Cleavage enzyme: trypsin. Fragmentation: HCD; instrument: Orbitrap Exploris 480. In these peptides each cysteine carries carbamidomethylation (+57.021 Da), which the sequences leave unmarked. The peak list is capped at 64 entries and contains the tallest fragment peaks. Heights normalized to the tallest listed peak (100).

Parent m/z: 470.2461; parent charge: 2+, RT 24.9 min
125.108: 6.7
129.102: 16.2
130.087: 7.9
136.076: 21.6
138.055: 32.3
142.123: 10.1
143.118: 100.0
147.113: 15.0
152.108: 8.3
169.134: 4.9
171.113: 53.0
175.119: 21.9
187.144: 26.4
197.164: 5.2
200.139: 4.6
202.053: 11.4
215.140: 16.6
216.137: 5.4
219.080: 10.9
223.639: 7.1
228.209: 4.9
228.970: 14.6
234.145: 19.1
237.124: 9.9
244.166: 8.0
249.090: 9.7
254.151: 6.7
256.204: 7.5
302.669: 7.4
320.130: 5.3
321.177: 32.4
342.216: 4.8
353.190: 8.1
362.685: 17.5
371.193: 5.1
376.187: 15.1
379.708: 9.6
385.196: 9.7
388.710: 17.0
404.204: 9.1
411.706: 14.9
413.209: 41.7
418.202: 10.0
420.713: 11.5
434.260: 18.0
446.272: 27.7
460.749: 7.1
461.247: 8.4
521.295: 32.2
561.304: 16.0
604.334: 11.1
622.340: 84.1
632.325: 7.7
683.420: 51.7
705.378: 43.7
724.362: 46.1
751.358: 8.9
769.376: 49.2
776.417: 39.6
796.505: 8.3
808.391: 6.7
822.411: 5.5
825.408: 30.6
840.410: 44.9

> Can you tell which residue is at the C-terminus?
Residue: lysine (K).

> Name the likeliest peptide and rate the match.
VAM[Oxidation]TSLSSK
Estimated confidence: 99%
Runners-up: none close

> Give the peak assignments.
129.10: y1-H2O | 130.09: y1-NH3 | 143.12: a2 | 147.11: y1 | 171.11: b2 | 216.14: y2-H2O | 219.08: int. AM[Oxidation] | 234.15: y2 | 249.09: int. M[Oxidation]T | 254.15: b3-CH4SO | 302.67: y6-H2O^2+ | 320.13: int. AM[Oxidation]T | 321.18: y3 | 353.19: y7-CH4SO^2+ | 376.19: y7-H2O^2+ | 385.20: y7^2+ | 388.71: y8-CH4SO^2+ | 411.71: y8-H2O^2+ | 420.71: y8^2+ | 434.26: y4 | 461.25: precursor-H2O^2+ | 521.30: y5 | 604.33: y6-H2O | 622.34: y6 | 705.38: y7-CH4SO | 751.36: y7-H2O | 769.38: y7 | 776.42: y8-CH4SO | 822.41: y8-H2O | 840.41: y8

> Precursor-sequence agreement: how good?
The m/z should be 470.2444 in theory, so the error is +3.6 ppm.

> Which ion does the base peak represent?
The signal at m/z 143.118 is annotated a2: the first 2 residues (VA), charge 1+, minus CO.